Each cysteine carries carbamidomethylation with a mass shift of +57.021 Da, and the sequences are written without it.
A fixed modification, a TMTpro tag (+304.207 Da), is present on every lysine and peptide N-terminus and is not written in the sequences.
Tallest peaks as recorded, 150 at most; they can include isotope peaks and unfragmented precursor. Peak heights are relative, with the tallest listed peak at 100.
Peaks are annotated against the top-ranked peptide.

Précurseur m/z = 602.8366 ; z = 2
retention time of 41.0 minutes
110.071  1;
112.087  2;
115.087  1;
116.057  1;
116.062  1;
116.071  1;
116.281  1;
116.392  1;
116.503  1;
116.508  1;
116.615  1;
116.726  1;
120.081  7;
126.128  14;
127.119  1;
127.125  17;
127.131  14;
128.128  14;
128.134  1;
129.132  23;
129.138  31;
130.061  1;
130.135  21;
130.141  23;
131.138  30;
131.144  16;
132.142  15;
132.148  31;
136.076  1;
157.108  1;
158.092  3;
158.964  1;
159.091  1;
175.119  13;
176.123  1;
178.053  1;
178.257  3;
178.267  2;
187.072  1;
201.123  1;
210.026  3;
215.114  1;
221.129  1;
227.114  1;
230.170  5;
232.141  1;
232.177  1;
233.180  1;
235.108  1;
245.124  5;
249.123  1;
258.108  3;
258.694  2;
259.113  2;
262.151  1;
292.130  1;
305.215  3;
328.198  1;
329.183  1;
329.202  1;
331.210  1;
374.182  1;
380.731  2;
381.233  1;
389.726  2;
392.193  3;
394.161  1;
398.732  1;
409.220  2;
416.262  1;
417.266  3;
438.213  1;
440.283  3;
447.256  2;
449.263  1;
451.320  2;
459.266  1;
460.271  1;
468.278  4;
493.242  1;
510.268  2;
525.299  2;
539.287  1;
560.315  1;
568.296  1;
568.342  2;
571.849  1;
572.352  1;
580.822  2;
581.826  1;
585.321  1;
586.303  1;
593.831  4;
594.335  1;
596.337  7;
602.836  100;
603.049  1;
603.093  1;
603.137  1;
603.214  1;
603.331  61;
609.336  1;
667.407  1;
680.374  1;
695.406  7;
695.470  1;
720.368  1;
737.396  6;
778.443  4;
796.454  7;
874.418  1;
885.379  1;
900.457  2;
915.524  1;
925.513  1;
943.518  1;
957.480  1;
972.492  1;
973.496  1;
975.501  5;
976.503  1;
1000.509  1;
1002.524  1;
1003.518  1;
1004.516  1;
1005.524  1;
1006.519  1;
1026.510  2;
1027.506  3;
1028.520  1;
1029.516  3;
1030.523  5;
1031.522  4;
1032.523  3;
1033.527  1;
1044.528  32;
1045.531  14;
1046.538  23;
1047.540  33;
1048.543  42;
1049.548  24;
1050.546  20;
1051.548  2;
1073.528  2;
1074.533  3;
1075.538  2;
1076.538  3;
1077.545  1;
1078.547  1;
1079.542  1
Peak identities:
175.119,y1 +R
262.151,y2 +S
409.220,y3 +F
510.268,y4 +T
609.336,y5 +V
680.374,y6 +A
737.396,y7 +G
468.278,b1 +Y
525.299,b2 +G
596.337,b3 +A
695.406,b4 +V
796.454,b5 +T
943.518,b6 +F
157.108,y1-H2O
158.092,y1-NH3
245.124,y2-NH3
392.193,y3-NH3
493.242,y4-NH3
720.368,y7-NH3
778.443,b5-H2O
925.513,b6-H2O
440.283,a1
568.342,a3
667.407,a4
915.524,a6
593.831,parent-H2O²⁺
602.836,parent²⁺
329.183,internal-GAVT
112.087,immonium R-NH3
120.081,immonium F
136.076,immonium Y
305.215,cleaved tag
126.128,reporter ion
127.119,reporter ion
127.125,reporter ion
127.131,reporter ion
128.128,reporter ion
128.134,reporter ion
129.132,reporter ion
129.138,reporter ion
130.135,reporter ion
130.141,reporter ion
131.138,reporter ion
131.144,reporter ion
132.142,reporter ion
132.148,reporter ion
176.123,y1 M+1
594.335,parent-H2O²⁺ M+1
Match: YGAVTFSR (prob. 99%)
Molecular formula: C49[13C]7H86N12[15N]2O15
Calculated mass: 1203.6573 Da
Matched intensity: 54%
Bond coverage: 7 of 7
Precursor neutral mass: 1203.659 Da
Order not shown by the fragments: none

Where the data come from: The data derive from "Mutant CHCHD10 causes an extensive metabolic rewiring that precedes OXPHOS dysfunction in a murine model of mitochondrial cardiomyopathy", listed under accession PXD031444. The sample was obtained from Mus musculus. Sample conditions: material: heart. enzyme=trypsin. The measurements used Orbitrap Fusion Lumos as the mass spectrometer and HCD for fragmentation.